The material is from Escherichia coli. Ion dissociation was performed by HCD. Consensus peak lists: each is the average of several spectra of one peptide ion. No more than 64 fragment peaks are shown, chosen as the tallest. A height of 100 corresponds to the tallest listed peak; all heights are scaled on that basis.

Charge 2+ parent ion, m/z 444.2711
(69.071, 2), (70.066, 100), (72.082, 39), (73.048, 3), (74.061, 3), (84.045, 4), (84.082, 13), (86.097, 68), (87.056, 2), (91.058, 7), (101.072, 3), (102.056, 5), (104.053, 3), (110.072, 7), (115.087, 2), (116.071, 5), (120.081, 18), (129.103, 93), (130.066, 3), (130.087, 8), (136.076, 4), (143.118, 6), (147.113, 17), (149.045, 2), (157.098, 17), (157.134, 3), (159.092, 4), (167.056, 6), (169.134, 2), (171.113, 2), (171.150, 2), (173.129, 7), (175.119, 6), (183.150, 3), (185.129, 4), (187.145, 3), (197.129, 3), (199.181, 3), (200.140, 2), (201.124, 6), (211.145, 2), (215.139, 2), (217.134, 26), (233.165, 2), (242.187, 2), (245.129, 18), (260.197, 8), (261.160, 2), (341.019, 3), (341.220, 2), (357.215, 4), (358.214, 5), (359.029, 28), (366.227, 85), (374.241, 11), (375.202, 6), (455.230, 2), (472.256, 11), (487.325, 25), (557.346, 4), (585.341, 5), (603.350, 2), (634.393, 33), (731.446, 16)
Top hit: GVPFINLK - firm
Backbone bonds with an ion: 6 of 7; Protein match: Uncharacterized protein YbdF (ybdF, P0AAT2); Protein positions: 48-55; Species: Escherichia coli; Order not fixed by the main ion series: G1-V2
Annotated peaks:
imm(P)	70.066
imm(V)	72.082
imm(K-NH3)	84.082
imm(L/I)	86.097
imm(N)	87.056
imm(F)	120.081
a2+	129.103
y1-NH3+	130.087
y1+	147.113
b2+	157.098
VP-CO internal	169.134
VP internal	197.129
PF-CO internal	217.134
FI-CO internal	233.165
y2-H2O+	242.187
PF internal	245.129
y2+	260.197
FI internal	261.160
INL internal	341.220
y3-NH3+	357.215
PFI internal	358.214
y6++	366.227
y3+	374.241
FIN internal	375.202
PFIN internal	472.256
y4+	487.325
PFINL internal	585.341
y5+	634.393
y6+	731.446